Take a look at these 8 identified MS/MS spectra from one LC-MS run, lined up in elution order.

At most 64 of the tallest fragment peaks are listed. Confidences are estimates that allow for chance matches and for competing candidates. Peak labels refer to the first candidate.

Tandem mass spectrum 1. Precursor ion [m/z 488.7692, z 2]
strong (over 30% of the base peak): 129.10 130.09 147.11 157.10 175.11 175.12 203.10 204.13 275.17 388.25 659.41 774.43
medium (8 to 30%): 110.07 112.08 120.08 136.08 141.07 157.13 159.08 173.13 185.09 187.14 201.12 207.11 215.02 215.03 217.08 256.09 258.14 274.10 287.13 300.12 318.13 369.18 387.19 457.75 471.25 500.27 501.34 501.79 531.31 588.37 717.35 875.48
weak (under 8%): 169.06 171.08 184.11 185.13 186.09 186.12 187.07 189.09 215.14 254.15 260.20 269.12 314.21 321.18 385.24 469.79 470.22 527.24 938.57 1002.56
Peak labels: y1-NH3 at 130.09, a2 at 175.11, y1-H2O at 129.10, y8 at 774.43, y3 at 275.17, y4 at 388.25, y7 at 659.41, y2 at 204.13, b2 at 203.10, y1 at 147.11, b2-H2O at 185.09, y6 at 588.37, int DASI at 387.19, int AS-H2O at 141.07, int DAS at 274.10, int SI-CO at 173.13, int DAS-H2O at 256.09, y5 at 501.34, b3-H2O at 300.12, int TD at 217.08, int AS at 159.08, int SI at 201.12, b3 at 318.13, y3-NH3 at 258.14, y9 at 875.48, int IA-CO at 157.13, int IA at 185.13, int SII at 314.21, int ASII at 385.24, y2-H2O at 186.12, int TD-CO at 189.09, int DA at 187.07
First choice: TTDASIIAGK
Estimated confidence: 99%
Bond coverage: 9 of 9
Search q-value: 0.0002

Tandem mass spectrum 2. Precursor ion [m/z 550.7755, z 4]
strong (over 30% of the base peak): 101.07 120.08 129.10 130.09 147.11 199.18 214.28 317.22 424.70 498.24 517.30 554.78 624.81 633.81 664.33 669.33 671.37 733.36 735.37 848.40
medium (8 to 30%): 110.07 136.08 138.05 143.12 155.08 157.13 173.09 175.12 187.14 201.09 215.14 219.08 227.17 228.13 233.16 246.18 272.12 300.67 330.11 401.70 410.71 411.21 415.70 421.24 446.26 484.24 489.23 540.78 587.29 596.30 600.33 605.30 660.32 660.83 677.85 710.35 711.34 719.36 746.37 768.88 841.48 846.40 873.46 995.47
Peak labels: b11 2+ at 633.81, b8 2+ at 498.24, y5 at 517.30, b12 2+ at 669.33, y1 at 147.11, b7 2+ at 424.70, y1-H2O at 129.10, b11-H2O 2+ at 624.81, b9 2+ at 554.78, Imm-F at 120.08, y6 at 664.33, y7-CH4SO at 671.37, b7 at 848.40, y1-NH3 at 130.09, y7 at 735.37, b13 2+ at 733.36, y3 at 317.22, Imm-Q at 101.07, int AEA at 272.12, y6-CH4SO at 600.33, b10-H2O 2+ at 596.30, b6 at 711.34, y4 at 446.26, b2 at 201.09, y2 at 246.18, Imm-H at 110.07, b10 2+ at 605.30, b8-H2O 2+ at 489.23, int IT-CO at 187.14, a2 at 173.09, b12-H2O 2+ iso1 at 660.83, b8 at 995.47, b12-H2O 2+ at 660.32, b7-H2O 2+ at 415.70, y8-NH3 at 846.40, int AM(ox) at 219.08, b14 2+ at 768.88, int IT at 215.14
First choice: EAPREQHFITGAQAM(ox)AEAVK
Estimated confidence: 99%
Bond coverage: 15 of 19
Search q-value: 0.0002

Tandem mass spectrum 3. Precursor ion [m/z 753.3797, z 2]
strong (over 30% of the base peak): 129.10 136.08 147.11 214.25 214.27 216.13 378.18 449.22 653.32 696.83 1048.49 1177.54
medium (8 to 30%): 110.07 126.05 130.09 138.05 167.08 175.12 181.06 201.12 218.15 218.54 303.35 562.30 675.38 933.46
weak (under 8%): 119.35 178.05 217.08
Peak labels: y1-H2O at 129.10, y11 2+ at 653.32, y9 at 1048.49, y4 at 449.22, y10 at 1177.54, int SK at 216.13, y1 at 147.11, y12 2+ at 696.83, y3 at 378.18, b2 at 201.12, y2 at 218.15, y5 at 562.30, y1-NH3 at 130.09, y6 at 675.38, y8 at 933.46
First choice: ISKEDEELIAC(cam)AK
Estimated confidence: 99%
Bond coverage: 11 of 12
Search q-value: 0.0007

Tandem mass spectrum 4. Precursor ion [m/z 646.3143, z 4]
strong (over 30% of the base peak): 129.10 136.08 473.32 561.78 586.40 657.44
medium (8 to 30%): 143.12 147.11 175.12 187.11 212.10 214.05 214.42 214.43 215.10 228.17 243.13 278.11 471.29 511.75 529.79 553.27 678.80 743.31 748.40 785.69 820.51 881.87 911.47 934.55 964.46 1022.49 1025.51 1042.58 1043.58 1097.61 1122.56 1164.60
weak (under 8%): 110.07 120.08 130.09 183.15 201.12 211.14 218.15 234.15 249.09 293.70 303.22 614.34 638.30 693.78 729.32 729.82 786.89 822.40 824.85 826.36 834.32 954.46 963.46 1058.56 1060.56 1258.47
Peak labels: Imm-Y at 136.08, y6 at 657.44, y4 at 473.32, y5 at 586.40, y7 at 820.51, y8 at 934.55, b14 2+ at 743.31, y1 at 175.12, b13 2+ at 678.80, b16 2+ at 881.87, b2 at 228.17, y21 3+ at 785.69, int IE at 243.13, int YN at 278.11, y9 at 1097.61, y14 2+ at 786.89, Imm-H at 110.07, b15 2+ at 824.85, y2 at 303.22, y5 2+ at 293.70, b2-NH3 at 211.14, y15 2+ at 822.40
First choice: VKIEGHC(cam)DASGSDEYNYALGLKR
Estimated confidence: 99%
Bond coverage: 12 of 22
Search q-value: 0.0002

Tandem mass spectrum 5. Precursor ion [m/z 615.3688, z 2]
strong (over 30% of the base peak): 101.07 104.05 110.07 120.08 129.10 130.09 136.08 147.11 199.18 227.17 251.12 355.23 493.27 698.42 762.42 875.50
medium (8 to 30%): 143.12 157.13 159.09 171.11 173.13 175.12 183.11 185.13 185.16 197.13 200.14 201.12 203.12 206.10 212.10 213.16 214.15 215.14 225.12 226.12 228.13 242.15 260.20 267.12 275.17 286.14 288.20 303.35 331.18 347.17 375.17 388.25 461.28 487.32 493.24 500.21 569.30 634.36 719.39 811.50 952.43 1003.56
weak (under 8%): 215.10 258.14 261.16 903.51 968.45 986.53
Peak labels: a2 at 199.18, y1-H2O at 129.10, y8 at 762.42, y1 at 147.11, b3 at 355.23, b2 at 227.17, y8-CH4SO at 698.42, y1-NH3 at 130.09, y9 at 875.50, Imm-M at 104.05, Imm-Q at 101.07, int IGA at 242.15, y3 at 275.17, y9-CH4SO at 811.50, y4 at 388.25, y10 at 1003.56, y2-H2O at 200.14, y2-NH3 at 201.12, y5 at 487.32, y6 at 634.36, int GAM(ox)V at 375.17, y3-NH3 at 258.14, y10-NH3 at 986.53
First choice: IIQIGAM(ox)VIGAK
Estimated confidence: 99%
Bond coverage: 8 of 11
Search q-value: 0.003

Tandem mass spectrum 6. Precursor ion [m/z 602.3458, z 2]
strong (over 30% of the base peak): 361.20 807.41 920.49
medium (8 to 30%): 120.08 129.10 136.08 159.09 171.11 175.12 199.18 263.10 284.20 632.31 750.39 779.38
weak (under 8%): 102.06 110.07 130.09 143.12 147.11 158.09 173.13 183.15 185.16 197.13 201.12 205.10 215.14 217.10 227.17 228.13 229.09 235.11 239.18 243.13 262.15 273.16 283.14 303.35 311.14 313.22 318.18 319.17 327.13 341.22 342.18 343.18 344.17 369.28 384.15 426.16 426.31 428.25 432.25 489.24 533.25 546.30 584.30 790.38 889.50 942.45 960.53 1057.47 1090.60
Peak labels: y8 at 807.41, y9 at 920.49, b3 at 284.20, Imm-F at 120.08, y7 at 750.39, y1 at 175.12, int II-CO at 199.18, b2 at 171.11, a2 at 143.12, y11 at 1090.60, y3 at 319.17, int GIIG at 341.22, int GNIG at 342.18, y8-NH3 at 790.38, y5 at 546.30, int NI at 228.13, y4 at 432.25, int II at 227.17, y2 at 262.15, int GF at 205.10, int IGF at 318.18, y1-NH3 at 158.09
First choice: LGIIGFGNIGSR
Estimated confidence: 99%
Bond coverage: 10 of 11
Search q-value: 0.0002

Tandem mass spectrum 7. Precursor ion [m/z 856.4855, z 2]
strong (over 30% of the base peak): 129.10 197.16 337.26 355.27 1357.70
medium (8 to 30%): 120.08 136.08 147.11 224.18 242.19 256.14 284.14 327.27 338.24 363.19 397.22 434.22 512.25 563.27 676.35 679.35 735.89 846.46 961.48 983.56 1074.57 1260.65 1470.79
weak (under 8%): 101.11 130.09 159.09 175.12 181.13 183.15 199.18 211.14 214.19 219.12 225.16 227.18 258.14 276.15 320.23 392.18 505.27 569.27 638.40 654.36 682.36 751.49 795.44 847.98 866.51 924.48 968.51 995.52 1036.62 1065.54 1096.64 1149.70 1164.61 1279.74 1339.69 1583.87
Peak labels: y12 at 1357.70, b3 at 355.27, b3-H2O at 337.26, y1-H2O at 129.10, y9 at 961.48, y8 at 846.46, y12 2+ at 679.35, y10 at 1074.57, int PW at 284.14, a3 at 327.27, y4 at 434.22, y11 at 1260.65, y13 2+ at 735.89, y1 at 147.11, int LPW at 397.22, y3 at 363.19, y6 at 676.35, int PWID at 512.25, b2 at 242.19, b3-NH3 at 338.24, int PW-CO at 256.14, b2-H2O at 224.18, y5 at 563.27, y13 at 1470.79, a1 at 101.11, int LP at 211.14, y12-H2O at 1339.69, b7 at 866.51, y1-NH3 at 130.09, b6 at 751.49, Imm-W at 159.09, int PWIDGL at 682.36, int LP-CO at 183.15, b5 at 638.40, y2-H2O at 258.14, y2 at 276.15, int LL-CO at 199.18, b2-NH3 at 225.16, a2 at 214.19, b9 at 1036.62, int PWIDG at 569.27, int LL at 227.18, precursor-NH3 2+ at 847.98, b10 at 1149.70, y14 at 1583.87
First choice: KLLPWIDGLLEASEK
Estimated confidence: 99%
Bond coverage: 13 of 14
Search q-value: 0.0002

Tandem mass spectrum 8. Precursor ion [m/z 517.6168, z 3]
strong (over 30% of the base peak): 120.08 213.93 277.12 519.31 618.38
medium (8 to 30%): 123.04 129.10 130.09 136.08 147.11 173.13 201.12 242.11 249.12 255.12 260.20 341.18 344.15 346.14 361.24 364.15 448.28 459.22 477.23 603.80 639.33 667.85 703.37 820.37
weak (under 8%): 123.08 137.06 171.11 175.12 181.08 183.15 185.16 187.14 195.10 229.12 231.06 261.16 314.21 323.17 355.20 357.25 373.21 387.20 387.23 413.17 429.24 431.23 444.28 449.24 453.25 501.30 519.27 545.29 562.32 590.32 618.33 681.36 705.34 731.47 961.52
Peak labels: y5 at 519.31, y6 at 618.38, Imm-F at 120.08, b2 at 277.12, y1 at 147.11, b3-H2O at 346.14, y1-H2O at 129.10, y4 at 448.28, b4-H2O at 459.22, a2 at 249.12, int SL at 201.12, b3 at 364.15, int IDD at 344.15, y2 at 260.20, int SL-CO at 173.13, b7 at 820.37, y3 at 361.24, y1-NH3 at 130.09, b4 at 477.23, int DD at 231.06, b5 at 590.32, y5-H2O at 501.30, int VA at 171.11, a4 at 449.24, y9 at 961.52, int SLI at 314.21, int ID at 229.12, b6 at 705.34, y7 at 731.47, a5 at 562.32, int ASTI at 373.21, int SLID at 429.24
First choice: FESLIDDLVASTIK
Estimated confidence: 99%
Bond coverage: 12 of 13
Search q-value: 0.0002

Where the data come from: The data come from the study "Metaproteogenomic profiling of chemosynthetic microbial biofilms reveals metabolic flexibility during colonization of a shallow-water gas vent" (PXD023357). Conditions of this sample: organism: microbial mat metagenome (Epsilon- and Gammaproteobacteria); material: filamentous microbial biofilm; setting: shallow-water marine gas vent, about 3 m depth; extract: total protein, Laemmli buffer and urea, in-gel trypsin digest; method: label-free nanoLC-MS/MS, C18, Q Exactive HF, data-dependent acquisition. Digestion of the proteins employed trypsin.